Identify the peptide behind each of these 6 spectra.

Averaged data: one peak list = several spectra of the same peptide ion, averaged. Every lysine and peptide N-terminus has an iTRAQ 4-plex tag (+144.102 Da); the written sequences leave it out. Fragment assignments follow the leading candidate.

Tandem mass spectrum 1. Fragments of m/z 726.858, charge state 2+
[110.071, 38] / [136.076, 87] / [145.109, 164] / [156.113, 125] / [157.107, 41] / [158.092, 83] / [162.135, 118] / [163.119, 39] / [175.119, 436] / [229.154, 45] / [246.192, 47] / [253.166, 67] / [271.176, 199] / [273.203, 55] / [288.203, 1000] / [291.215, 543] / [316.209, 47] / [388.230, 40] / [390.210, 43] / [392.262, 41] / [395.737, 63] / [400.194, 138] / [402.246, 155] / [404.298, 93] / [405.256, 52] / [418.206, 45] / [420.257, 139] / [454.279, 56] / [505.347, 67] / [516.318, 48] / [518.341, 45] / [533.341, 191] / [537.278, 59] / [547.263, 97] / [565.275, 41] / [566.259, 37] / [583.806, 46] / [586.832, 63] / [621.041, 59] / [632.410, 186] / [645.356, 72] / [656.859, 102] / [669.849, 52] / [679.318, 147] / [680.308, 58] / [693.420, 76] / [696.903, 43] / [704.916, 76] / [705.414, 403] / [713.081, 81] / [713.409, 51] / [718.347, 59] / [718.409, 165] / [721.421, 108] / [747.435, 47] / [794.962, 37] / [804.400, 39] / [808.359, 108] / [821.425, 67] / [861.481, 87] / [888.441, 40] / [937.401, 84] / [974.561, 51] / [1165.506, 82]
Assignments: y1 (175.12) | y2 (288.20) | y4 (516.32) | y5 (645.36) | y7 (888.44) | b3 (418.21) | b4 (565.28) | b5 (679.32) | b6 (808.36) | b7 (937.40) | b9 (1165.51) | y1-H2O (157.11) | y1-NH3 (158.09) | y2-NH3 (271.18) | b3-H2O (400.19) | b4-H2O (547.26) | a3 (390.21) | a4 (537.28) | precursor-NH3++ (718.35) | intact tag (145.11)
Proposed peptide: EGSFNEEIDIR
Estimated probability: 0.99

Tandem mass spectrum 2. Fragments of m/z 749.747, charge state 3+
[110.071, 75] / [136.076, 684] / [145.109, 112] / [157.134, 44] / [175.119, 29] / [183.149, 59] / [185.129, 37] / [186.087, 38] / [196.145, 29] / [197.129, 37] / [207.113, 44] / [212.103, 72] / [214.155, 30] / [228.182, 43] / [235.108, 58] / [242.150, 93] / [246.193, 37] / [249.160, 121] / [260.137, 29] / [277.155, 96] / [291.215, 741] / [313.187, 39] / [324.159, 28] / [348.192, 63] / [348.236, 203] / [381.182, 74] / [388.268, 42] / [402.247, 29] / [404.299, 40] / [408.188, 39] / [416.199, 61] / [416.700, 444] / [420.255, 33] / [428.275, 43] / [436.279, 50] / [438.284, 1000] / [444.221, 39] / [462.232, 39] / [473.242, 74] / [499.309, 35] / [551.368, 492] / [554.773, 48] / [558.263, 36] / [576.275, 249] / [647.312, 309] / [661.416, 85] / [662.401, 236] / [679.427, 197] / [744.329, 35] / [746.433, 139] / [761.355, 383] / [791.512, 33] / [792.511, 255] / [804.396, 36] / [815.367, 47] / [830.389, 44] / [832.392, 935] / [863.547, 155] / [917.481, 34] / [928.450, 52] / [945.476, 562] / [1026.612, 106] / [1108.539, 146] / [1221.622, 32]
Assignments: y1 (291.22) | y2 (438.28) | y3 (551.37) | y4 (679.43) | y5 (792.51) | y6 (863.55) | y7 (1026.61) | b1 (260.14) | b3 (462.23) | b4 (576.28) | b5 (647.31) | b6 (761.36) | b7 (832.39) | b8 (945.48) | b9 (1108.54) | b10 (1221.62) | y4-H2O (661.42) | y4-NH3 (662.40) | b3-H2O (444.22) | b4-H2O (558.26) | b6-NH3 (744.33) | b7-NH3 (815.37) | b8-NH3 (928.45) | a7 (804.40) | a8 (917.48) | internal AL-CO (157.13) | internal AL (185.13) | internal NA (186.09) | internal YA-CO (207.11) | internal LQ-CO (214.16) | internal YA (235.11) | internal LQ (242.15) | internal LY-CO (249.16) | internal LY (277.16) | internal ALQ (313.19) | internal ALY (348.19) | imm Y (136.08) | intact tag (145.11)
Proposed peptide: DTTNANALYLYALQIFK
Estimated probability: 0.99

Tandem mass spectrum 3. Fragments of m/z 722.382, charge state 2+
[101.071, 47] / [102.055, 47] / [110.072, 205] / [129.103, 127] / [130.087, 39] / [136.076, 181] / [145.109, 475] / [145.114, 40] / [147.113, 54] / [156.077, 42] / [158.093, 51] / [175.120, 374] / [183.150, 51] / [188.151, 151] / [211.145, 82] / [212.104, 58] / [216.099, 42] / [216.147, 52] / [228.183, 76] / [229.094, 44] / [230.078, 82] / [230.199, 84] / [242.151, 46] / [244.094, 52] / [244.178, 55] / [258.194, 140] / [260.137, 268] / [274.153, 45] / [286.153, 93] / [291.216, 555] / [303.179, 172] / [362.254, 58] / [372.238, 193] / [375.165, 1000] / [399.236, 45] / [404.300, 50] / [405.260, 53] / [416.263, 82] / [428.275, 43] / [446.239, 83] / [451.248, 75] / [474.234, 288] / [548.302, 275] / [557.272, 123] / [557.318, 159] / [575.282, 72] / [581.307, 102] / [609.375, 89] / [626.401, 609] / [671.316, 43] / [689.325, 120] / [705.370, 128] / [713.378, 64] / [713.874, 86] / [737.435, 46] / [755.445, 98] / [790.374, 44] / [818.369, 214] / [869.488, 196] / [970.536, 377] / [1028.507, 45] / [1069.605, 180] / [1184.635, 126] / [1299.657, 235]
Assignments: y1 (175.12) | y2 (303.18) | y3 (416.26) | y5 (626.40) | y6 (755.45) | y7 (869.49) | y8 (970.54) | y9 (1069.61) | y10 (1184.64) | b1 (260.14) | b2 (375.17) | b3 (474.23) | b4 (575.28) | b5 (689.33) | b6 (818.37) | b8 (1028.51) | y1-NH3 (158.09) | y2-NH3 (286.15) | y3-NH3 (399.24) | y5-NH3 (609.38) | y6-H2O (737.44) | b4-H2O (557.27) | b5-H2O (671.32) | a3 (446.24) | a6 (790.37) | precursor-H2O++ (713.38) | precursor-NH3++ (713.87) | internal PL-CO (183.15) | internal PL (211.15) | internal TN (216.10) | internal IQ (242.15) | internal NE (244.09) | imm Q (101.07) | imm E (102.06) | intact tag (145.11)
Proposed peptide: DDVTNEPLIQR
Estimated probability: 0.99
Protein: Adenylate kinase 1 (AK1, Q8IJV6) | Position in protein: 178-188 | Organism: Plasmodium falciparum

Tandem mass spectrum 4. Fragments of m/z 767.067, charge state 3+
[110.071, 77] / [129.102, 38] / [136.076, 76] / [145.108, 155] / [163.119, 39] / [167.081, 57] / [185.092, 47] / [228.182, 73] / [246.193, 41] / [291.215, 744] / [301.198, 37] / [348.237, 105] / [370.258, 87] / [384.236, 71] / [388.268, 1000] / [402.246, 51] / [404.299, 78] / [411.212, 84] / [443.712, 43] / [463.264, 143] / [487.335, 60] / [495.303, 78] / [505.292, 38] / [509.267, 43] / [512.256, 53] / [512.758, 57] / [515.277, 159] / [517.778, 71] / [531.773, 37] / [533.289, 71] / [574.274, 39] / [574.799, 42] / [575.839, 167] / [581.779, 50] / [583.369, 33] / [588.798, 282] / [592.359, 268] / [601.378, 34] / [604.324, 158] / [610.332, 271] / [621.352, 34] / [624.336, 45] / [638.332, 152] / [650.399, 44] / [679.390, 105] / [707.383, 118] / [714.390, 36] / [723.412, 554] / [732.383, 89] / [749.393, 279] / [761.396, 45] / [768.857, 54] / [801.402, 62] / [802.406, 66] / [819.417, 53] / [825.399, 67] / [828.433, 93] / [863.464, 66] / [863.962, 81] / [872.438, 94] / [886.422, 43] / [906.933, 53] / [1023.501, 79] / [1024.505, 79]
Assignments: y1 (291.22) | y2 (388.27) | y3 (487.34) | y4 (650.40) | y13++ (863.46) | b2 (411.21) | b3 (574.27) | b8++ (581.78) | b11++ (768.86) | b12++ (825.40) | b13++ (906.93) | y2-H2O (370.26) | precursor-NH3+++ (761.40) | internal FNRP (515.28) | imm H (110.07) | imm Y (136.08) | intact tag (145.11) | y13++ 13C (863.96)
Proposed peptide: EHYGNFNRPYNIYVPK
Estimated probability: 0.99

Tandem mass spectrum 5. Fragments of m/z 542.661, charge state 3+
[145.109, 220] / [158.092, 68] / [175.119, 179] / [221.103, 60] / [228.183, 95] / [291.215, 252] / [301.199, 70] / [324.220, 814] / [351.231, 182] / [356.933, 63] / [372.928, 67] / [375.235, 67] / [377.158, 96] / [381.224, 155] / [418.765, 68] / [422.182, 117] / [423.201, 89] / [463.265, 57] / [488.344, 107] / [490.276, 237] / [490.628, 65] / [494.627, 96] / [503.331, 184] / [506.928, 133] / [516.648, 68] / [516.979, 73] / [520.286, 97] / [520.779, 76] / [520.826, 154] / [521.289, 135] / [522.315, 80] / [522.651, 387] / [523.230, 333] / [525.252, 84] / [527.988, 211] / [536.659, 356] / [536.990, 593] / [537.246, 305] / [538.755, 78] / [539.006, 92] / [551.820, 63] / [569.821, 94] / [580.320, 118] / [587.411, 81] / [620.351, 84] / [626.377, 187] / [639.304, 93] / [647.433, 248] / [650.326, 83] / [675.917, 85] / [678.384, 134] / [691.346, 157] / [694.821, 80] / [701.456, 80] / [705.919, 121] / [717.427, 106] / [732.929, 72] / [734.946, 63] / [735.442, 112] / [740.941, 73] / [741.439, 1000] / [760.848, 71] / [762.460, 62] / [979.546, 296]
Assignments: y1 (175.12) | y3 (375.24) | y4 (647.43) | y4++ (324.22) | y5 (762.46) | y6++ (463.27) | y7++ (520.29) | y8++ (569.82) | y9++ (705.92) | b2 (488.34) | b3 (587.41) | b4 (701.46) | b4++ (351.23) | b6 (979.55) | b6++ (490.28) | b7++ (626.38) | y1-NH3 (158.09) | b9-H2O++ (717.43) | precursor-H2O+++ (536.66) | precursor-NH3+++ (536.99) | intact tag (145.11) | y7++ 13C (520.78)
Proposed peptide: AKVNYDKVTR
Estimated probability: 0.99

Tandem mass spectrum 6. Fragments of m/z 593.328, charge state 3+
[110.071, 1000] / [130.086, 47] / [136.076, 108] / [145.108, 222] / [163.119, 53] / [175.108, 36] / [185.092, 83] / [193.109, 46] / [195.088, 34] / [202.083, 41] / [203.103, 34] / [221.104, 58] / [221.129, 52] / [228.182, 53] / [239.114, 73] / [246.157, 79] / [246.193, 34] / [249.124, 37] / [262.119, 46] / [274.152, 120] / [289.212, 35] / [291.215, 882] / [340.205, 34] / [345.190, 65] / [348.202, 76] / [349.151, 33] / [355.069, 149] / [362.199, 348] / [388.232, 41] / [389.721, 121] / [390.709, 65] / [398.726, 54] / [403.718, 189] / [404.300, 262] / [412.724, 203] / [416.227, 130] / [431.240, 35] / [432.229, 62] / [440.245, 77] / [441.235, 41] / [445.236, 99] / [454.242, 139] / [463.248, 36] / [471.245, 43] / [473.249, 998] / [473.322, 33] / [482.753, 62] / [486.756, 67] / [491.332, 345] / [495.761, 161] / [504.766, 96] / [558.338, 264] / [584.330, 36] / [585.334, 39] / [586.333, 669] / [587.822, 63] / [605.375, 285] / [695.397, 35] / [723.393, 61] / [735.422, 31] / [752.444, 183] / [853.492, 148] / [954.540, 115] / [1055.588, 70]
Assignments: y1 (291.22) | y2 (404.30) | y3 (491.33) | y4 (605.38) | y5 (752.44) | y6 (853.49) | y7 (954.54) | y8 (1055.59) | b1 (274.15) | b2 (345.19) | b3 (416.23) | b4 (473.25) | b5 (586.33) | b6 (723.39) | b6++ (362.20) | b7++ (412.72) | b8++ (463.25) | y3-H2O (473.32) | y5-NH3 (735.42) | y9-H2O++ (587.82) | b7-H2O++ (403.72) | b8-H2O++ (454.24) | b9-H2O++ (504.77) | a1 (246.16) | a3 (388.23) | a5 (558.34) | a6 (695.40) | internal TT-CO (175.11) | internal TT-H2O (185.09) | internal NS (202.08) | internal TT (203.10) | internal HT-H2O (221.10) | internal TF-CO (221.13) | internal HT (239.11) | internal TF (249.12) | internal FN (262.12) | internal FNS (349.15) | imm H (110.07) | intact tag (145.11)
Proposed peptide: EAAGIHTTTFNSIK
Estimated probability: 0.99
Protein: Actin-1 (ACT1, Q8I4X0) | Position in protein: 271-284 | Organism: Plasmodium falciparum

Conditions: The sample was taken from Plasmodium falciparum. The data were collected using HCD fragmentation.